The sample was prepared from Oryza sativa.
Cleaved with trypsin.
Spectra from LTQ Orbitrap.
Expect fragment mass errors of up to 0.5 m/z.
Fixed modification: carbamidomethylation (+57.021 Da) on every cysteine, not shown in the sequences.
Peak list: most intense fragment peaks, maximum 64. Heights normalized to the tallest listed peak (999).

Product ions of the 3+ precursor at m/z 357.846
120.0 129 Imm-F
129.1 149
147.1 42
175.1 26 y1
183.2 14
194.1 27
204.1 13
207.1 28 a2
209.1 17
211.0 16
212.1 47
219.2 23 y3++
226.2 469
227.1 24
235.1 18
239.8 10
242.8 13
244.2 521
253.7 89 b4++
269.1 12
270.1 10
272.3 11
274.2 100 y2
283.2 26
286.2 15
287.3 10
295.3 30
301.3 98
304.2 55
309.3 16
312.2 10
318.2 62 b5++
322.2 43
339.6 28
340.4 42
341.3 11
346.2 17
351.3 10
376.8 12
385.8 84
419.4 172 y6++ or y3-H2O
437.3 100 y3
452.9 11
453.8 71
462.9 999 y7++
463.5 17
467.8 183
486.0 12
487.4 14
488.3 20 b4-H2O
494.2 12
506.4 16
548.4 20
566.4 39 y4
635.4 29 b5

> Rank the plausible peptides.
FSRDEYVR
Assignment confidence: 99%

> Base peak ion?
The annotation at m/z 462.9 is y7++, which stands for the last 7 residues (SRDEYVR), charge 2+.